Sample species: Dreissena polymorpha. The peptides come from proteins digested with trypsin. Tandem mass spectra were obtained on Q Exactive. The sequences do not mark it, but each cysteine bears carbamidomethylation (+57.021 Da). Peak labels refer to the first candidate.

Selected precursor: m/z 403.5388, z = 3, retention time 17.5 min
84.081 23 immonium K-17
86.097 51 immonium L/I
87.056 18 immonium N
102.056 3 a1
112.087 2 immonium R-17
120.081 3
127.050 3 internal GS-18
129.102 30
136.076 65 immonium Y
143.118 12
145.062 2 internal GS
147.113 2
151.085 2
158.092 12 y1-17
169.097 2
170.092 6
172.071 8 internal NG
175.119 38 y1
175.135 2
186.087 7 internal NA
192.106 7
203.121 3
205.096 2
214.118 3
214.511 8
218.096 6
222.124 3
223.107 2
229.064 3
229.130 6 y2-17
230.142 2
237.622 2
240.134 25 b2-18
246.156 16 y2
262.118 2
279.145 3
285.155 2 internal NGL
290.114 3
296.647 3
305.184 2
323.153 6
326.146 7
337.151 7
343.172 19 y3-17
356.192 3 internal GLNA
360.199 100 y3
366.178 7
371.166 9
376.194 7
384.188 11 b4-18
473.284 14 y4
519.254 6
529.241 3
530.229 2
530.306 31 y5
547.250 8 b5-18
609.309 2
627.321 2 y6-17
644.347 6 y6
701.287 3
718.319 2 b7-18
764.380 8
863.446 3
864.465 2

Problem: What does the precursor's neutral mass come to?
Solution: 1207.595 Da, calculated as (m/z − 1.00728) × 3.

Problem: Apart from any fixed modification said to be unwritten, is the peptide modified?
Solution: The answer is no.

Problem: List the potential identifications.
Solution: EKGSYNGLNAR (confident, 99%)